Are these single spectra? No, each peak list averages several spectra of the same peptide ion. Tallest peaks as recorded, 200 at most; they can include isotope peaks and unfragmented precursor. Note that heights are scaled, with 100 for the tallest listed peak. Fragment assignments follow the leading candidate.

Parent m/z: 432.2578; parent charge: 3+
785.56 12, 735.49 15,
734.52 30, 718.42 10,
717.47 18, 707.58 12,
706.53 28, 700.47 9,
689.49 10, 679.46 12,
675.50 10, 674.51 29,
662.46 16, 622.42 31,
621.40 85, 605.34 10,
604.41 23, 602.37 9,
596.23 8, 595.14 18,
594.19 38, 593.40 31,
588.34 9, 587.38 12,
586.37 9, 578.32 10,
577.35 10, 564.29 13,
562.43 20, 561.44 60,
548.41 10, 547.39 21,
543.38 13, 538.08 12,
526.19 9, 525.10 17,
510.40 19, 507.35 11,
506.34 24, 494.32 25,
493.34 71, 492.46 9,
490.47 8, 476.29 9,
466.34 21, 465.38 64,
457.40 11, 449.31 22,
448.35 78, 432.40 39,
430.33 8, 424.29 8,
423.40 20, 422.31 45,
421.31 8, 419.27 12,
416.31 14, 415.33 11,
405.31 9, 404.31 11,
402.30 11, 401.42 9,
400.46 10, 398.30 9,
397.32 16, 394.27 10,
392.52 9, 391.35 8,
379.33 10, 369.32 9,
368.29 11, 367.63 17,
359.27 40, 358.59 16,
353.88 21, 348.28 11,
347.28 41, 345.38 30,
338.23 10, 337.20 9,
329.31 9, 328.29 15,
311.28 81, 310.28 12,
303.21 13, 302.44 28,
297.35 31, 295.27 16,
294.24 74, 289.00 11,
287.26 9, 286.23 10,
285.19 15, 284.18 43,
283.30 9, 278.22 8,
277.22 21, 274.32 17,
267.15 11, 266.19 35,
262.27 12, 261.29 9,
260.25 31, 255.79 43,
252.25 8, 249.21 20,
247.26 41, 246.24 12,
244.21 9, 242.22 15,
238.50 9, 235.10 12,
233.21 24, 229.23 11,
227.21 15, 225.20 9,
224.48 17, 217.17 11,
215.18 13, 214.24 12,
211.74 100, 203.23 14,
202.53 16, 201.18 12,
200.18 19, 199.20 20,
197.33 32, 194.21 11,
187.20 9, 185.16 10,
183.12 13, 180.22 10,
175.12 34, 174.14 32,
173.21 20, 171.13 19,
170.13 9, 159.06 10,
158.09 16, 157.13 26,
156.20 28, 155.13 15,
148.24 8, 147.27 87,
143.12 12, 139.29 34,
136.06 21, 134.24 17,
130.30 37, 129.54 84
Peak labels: 147.27 is y1; 211.74 is b3^2+; 247.26 is b4^2+; 260.25 is y2; 266.19 is a2; 294.24 is b2; 311.28 is b5^2+; 347.28 is y3; 394.27 is a3; 404.31 is b3-18; 422.31 is b3; 448.35 is y4; 449.31 is y4 isotope; 493.34 is b4; 494.32 is b4 isotope; 561.44 is y5; 562.43 is y5 isotope; 621.40 is b5; 622.42 is b5 isotope; 674.51 is y6; 675.50 is y6 isotope; 734.52 is b6; 735.49 is b6 isotope
Peptide: RHQAQIITSLK
Est. probability: 0.99
Calculated monoisotopic mass: 1293.7517 Da

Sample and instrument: Origin (species): Zea mays. Fragmentation type: HCD. Expect fragment mass errors of up to 0.5 m/z.